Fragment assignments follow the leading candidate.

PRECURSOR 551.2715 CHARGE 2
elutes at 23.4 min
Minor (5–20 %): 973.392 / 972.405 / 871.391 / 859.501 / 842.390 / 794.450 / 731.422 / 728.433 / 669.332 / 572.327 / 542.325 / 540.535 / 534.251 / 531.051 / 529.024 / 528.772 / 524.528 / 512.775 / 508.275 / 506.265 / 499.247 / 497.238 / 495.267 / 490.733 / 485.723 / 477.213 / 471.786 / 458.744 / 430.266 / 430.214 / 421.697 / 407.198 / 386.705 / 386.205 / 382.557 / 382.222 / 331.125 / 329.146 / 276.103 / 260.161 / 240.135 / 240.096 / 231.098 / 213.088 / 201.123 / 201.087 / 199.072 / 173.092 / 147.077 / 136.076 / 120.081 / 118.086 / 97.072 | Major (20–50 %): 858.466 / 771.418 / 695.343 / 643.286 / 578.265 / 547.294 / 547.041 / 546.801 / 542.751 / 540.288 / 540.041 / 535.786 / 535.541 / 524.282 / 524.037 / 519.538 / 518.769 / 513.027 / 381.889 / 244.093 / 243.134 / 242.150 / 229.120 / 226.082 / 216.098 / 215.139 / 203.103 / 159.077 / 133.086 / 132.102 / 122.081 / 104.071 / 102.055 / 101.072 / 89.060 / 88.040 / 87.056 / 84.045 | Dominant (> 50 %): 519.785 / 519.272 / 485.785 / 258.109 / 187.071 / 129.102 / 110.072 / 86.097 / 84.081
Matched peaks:
132.102 y(1)
260.161 y(2)
407.198 y(3)
506.265 y(4)
771.418 y(6)
244.093 b(2)
331.125 b(3)
695.343 b(6)
842.390 b(7)
421.697 b(7)++
485.723 b(8)++
242.150 y(2)-H2O
243.134 y(2)-NH3
794.450 y(7)-CH4SO
226.082 b(2)-H2O
578.265 b(5)-H2O
477.213 b(8)-NH3++
87.056 a(1)
216.098 a(2)
519.272 parent-CH4SO++
542.751 parent-NH3++
84.045 E-H2O immonium
84.081 K-NH3 immonium
86.097 L/I immonium
101.072 Q immonium
102.055 E immonium
110.072 H immonium
Best hit: NESKHVM(ox)QL [confident, 99%]
Mods: oxidation on M7
Formula: C45H76N14O16S
Calculated mass: 1100.5284 Da
Intensity explained: 33%
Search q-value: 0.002
Protein: AT-rich interactive domain-containing protein 2 (ARID2, Q68CP9)
Observed mass: 1100.528 Da
Stretches of unproven order: N1-E2, K4-H5

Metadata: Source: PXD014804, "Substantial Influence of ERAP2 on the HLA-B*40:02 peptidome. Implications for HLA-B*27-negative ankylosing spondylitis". Taxon: Homo sapiens. Sample details: strain: HMy2.C1R transfected with HLA-B*40:02; material: B lymphoblastoid cells; extract: HLA class I-bound peptides (W6/32 immunoaffinity, acid elution). No protease step here; the peptides were measured undigested. Acquisition details: instrument Q Exactive, fragmentation HCD.